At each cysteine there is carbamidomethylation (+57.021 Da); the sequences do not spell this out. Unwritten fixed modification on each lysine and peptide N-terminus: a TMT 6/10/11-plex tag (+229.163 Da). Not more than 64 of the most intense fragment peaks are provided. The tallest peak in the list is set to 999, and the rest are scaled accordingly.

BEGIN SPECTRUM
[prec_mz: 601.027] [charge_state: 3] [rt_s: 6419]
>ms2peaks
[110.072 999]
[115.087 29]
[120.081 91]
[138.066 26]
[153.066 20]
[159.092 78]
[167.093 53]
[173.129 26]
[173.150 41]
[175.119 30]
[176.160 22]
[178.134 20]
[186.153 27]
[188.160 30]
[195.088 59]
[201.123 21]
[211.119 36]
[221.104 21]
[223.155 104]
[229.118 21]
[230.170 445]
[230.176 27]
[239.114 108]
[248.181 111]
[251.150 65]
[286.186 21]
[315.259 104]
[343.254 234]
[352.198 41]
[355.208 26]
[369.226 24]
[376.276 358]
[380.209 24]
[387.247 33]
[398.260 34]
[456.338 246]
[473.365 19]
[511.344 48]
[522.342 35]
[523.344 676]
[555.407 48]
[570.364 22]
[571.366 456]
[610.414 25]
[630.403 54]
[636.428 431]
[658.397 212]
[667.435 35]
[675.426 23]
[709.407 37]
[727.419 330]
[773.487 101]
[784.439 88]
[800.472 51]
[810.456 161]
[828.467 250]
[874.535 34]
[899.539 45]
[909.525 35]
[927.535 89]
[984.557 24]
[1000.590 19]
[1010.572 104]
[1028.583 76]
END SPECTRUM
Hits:
* LLDSS[-18.0106]TVTHLFK [probable, 85%]
Bonds covered: 11 of 11; Protein match: Proteasome subunit alpha type-6 (PSMA6, P60900); Location: 60-71; Protein's organism: Homo sapiens
Matched peaks: 110.07 immonium H, 523.34 y2, 571.37 b3, 230.17 tag ion, 636.43 y3, 376.28 y1, 727.42 b5, 828.47 b6, 456.34 b2, 343.25 b1, 658.40 b4, 810.46 b6-H2O, 239.11 int(TH), 315.26 a1, 223.16 int(HL-CO), 1010.57 b8-H2O, 773.49 y4, 120.08 immonium F, 927.54 b7, 1028.58 b8, 251.15 int(HL), 630.40 a4, 800.47 a6, 899.54 a7, 352.20 int(THL), 709.41 b5-H2O, 211.12 int(TH-CO), 909.53 b7-H2O, 874.54 y5, 387.25 y4++, 173.13 int(TV-CO), 229.12 int(LD), 201.12 int(TV), 221.10 int(TH-H2O), 1000.59 a8

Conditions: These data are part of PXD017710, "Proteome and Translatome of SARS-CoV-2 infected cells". Species of origin: Homo sapiens. Digestion protease: trypsin. Which instrument and fragmentation? Q Exactive HF and HCD.